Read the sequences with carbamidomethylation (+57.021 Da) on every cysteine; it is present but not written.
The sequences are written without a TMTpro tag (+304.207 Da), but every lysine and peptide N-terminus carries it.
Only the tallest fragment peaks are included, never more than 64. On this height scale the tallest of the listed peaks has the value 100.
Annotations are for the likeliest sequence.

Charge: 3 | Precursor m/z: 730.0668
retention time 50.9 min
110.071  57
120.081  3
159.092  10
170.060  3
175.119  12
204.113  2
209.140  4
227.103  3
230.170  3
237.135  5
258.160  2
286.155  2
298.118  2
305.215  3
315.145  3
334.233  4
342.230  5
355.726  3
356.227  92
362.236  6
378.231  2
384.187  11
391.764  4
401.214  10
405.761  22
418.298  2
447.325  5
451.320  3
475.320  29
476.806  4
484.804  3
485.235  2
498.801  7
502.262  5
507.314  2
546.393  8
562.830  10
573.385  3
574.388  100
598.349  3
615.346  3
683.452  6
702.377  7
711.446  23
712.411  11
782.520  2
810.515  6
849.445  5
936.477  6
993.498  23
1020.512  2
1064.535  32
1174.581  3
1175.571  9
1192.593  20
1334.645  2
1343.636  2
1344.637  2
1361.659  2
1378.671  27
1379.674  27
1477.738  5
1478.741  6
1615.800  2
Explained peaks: 175.12 = y1 +R, 401.21 = y3 +PE, 502.26 = y4 +T, 615.35 = y5 +L, 702.38 = y6 +S, 849.45 = y7 +F, 936.48 = y8 +S, 993.50 = y9 +G, 1064.54 = y10 +A, 1192.59 = y11 +Q, 1378.67 = y12 +W, 1477.74 = y13 +V, 362.24 = b1 +G, 475.32 = b2 +L, 574.39 = b3 +V, 711.45 = b4 +H, 356.23 = b4 2+, 810.52 = b5 +V, 405.76 = b5 2+, 498.80 = b6 2+ +W, 562.83 = b7 2+ +Q, 598.35 = b8 2+ +A, 384.19 = y3-NH3, 485.24 = y4-NH3, 1174.58 = y11-H2O, 1175.57 = y11-NH3, 1361.66 = y12-NH3, 447.33 = a2, 546.39 = a3, 683.45 = a4, 782.52 = a5, 209.14 = internal VH-CO, 227.10 = internal PE, 237.14 = internal VH, 258.16 = internal VW-CO, 286.16 = internal VW, 315.15 = internal WQ, 110.07 = imm(H), 120.08 = imm(F), 159.09 = imm(W), 305.22 = tag ion, 1379.67 = y12 13C, 1478.74 = y13 13C
Assignment: GLVHVWQAGSFSLTPER [almost certain]
Molecular formula: C94[13C]7H155N25[15N]2O27 | Bond coverage: 15 of 16 | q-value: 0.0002 | Protein: Alsin (Als2, Q920R0) | Residues: 18-34 | Observed mass: 2187.179 Da | Order not fixed by the main ion series: P15-E16

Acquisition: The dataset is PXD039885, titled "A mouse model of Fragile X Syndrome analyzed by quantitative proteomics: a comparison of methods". The biological material was derived from Mus musculus. Sample details: material: cerebellum; tmt mix: wild type and Fmr1 knockout. Enzymatic digestion was performed using trypsin. Recorded with HCD fragmentation (instrument: Orbitrap Eclipse).